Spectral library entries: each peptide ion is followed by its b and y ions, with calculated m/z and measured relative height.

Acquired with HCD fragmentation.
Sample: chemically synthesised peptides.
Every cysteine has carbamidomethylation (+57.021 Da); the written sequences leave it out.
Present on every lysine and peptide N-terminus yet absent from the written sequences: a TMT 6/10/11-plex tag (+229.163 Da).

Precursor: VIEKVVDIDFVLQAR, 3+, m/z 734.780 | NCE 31
175.119 | 20 "y1"
464.815 | 10 "b4(2+)"
514.349 | 20 "b5(2+)"
563.884 | 20 "b6(2+)"
621.397 | 70 "b7(2+)"
733.436 | 30 "y6"
735.453 | 999 "b9(2+)"
808.987 | 10 "b10(2+)"
858.521 | 30 "b11(2+)"
915.063 | 10 "b12(2+)"
937.551 | 20 "y14(2+)"
961.547 | 40 "y8"
1076.573 | 10 "y9"

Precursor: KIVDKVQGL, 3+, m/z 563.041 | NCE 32
132.102 | 29 "y1"
189.123 | 44 "y2"
294.218 | 206 "b1(2+)"
317.182 | 44 "y3"
350.760 | 338 "b2(2+)"
400.294 | 323 "b3(2+)"
457.807 | 999 "b4(2+)"
587.428 | 44 "b1"
636.436 | 147 "b5(2+)"
685.971 | 191 "b6(2+)"
750.000 | 44 "b7(2+)"
773.508 | 382 "y5"
888.535 | 176 "y6"
914.608 | 44 "b4"
987.604 | 118 "y7"
1100.688 | 88 "y8"

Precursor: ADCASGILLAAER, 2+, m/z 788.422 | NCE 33
175.119 | 999 "y1"
301.207 | 200 "b1"
416.234 | 549 "b2"
446.236 | 110 "y4"
576.265 | 90 "b3"
647.302 | 120 "b4"
672.404 | 80 "y6"
791.356 | 390 "b6"
904.440 | 390 "b7"
929.541 | 120 "y9"
1000.579 | 90 "y10"
1017.524 | 450 "b8"
1130.608 | 220 "b9"
1160.609 | 629 "y11"
1201.645 | 110 "b10"
1275.636 | 290 "y12"
1401.724 | 260 "b12"

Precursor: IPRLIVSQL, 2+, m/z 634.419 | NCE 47
132.102 | 100 "y1"
260.160 | 30 "y2"
343.254 | 999 "b1"
347.193 | 30 "y3"
355.250 | 110 "b4(2+)"
411.792 | 110 "b5(2+)"
440.307 | 20 "b2"
461.326 | 50 "b6(2+)"
463.295 | 360 "y8(2+)"
504.842 | 40 "b7(2+)"
568.871 | 20 "b8(2+)"
596.408 | 40 "b3"
709.492 | 20 "b4"
822.576 | 30 "b5"
921.645 | 10 "b6"
925.583 | 140 "y8"

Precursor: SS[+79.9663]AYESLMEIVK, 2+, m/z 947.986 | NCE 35
317.202 | 320 "b1"
376.276 | 999 "y1"
475.344 | 460 "y2"
484.201 | 130 "b2"
555.238 | 60 "b3"
588.428 | 310 "y3"
717.471 | 210 "y4"
718.301 | 120 "b4"
847.344 | 150 "b5"
848.511 | 300 "y5"
961.595 | 130 "y6"
1048.627 | 280 "y7"
1177.670 | 140 "y8"
1307.543 | 90 "b9"
1340.733 | 180 "y9"
1411.770 | 140 "y10"
1420.627 | 50 "b10"

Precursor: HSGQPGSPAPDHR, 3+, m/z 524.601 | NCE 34
175.119 | 110 "y1"
227.634 | 20 "b2(2+)"
262.632 | 70 "y4(2+)"
312.178 | 999 "y2"
320.174 | 230 "b4(2+)"
346.677 | 110 "y6(2+)"
367.229 | 60 "b1"
397.211 | 100 "b6(2+)"
440.727 | 30 "b7(2+)"
467.230 | 70 "y9(2+)"
511.283 | 150 "b3"
524.258 | 729 "y4"
595.295 | 40 "y5"
639.341 | 490 "b4"
692.347 | 320 "y6"
779.379 | 50 "y7"
793.415 | 50 "b6"
836.401 | 50 "y8"
880.447 | 70 "b7"
933.454 | 130 "y9"

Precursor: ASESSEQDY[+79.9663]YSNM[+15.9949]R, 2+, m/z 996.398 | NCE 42
175.119 | 739 "y1"
301.207 | 939 "b1"
322.154 | 40 "y2"
388.239 | 569 "b2"
517.282 | 859 "b3"
523.229 | 40 "y4"
604.314 | 569 "b4"
691.346 | 440 "b5"
820.389 | 549 "b6"
948.447 | 310 "b7"
1063.474 | 999 "b8"
1306.504 | 130 "b9"

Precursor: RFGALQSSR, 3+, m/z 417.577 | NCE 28
175.119 | 859 "y1"
193.639 | 270 "b1(2+)"
239.124 | 90 "y4(2+)"
262.151 | 140 "y2"
267.173 | 60 "b2(2+)"
295.666 | 110 "y5(2+)"
331.203 | 190 "b4(2+)"
349.183 | 769 "y3"
387.745 | 320 "b5(2+)"
451.774 | 669 "b6(2+)"
477.242 | 999 "y4"
495.290 | 539 "b7(2+)"
538.806 | 599 "b8(2+)"
590.326 | 220 "y5"
661.363 | 70 "y6"
718.384 | 80 "y7"
865.453 | 60 "y8"

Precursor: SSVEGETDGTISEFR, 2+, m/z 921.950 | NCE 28
175.119 | 150 "y1"
317.202 | 150 "b1"
322.187 | 430 "y2"
404.234 | 110 "b2"
451.230 | 40 "y3"
503.303 | 200 "b3"
538.262 | 60 "y4"
632.345 | 370 "b4"
689.367 | 50 "b5"
809.415 | 999 "y7"
818.409 | 160 "b6"
919.457 | 60 "b7"
924.442 | 40 "y8"
1025.490 | 120 "y9"
1034.484 | 739 "b8"
1192.553 | 40 "b10"
1211.554 | 240 "y11"
1305.637 | 80 "b11"
1340.596 | 170 "y12"
1392.669 | 50 "b12"
1521.712 | 140 "b13"
1526.697 | 80 "y14"
1668.780 | 40 "b14"